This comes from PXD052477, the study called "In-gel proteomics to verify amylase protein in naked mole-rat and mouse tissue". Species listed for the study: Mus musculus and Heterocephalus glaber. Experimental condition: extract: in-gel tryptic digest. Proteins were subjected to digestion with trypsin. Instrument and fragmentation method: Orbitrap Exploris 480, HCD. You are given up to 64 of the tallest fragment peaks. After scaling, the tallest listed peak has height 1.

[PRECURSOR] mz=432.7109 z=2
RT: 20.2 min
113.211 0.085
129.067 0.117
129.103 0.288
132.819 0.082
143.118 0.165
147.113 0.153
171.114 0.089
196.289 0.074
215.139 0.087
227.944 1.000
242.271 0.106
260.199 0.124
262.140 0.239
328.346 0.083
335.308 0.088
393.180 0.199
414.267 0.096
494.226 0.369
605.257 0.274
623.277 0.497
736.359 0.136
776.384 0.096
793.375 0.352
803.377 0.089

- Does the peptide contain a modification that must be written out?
  No.

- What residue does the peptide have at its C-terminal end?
  Lysine (K).

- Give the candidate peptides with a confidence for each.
  AGLETMDK (confidence 99%)

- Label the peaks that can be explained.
  y1 = 147.11, y2 = 262.14, y3 = 393.18, y4 = 494.23, y5 = 623.28, y6 = 736.36, y7 = 793.38, b2 = 129.07, y1-H2O = 129.10, y5-H2O = 605.26, int GL-CO = 143.12, int GL = 171.11

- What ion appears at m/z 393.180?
  Identity of m/z 393.180: y3 - the last 3 residues (MDK), charge 1+.

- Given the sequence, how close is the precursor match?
  Using the theoretical m/z of 432.7102, one obtains an error of +1.6 ppm.

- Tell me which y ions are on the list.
  y1, y2, y3, y4, y5, y6 and y7.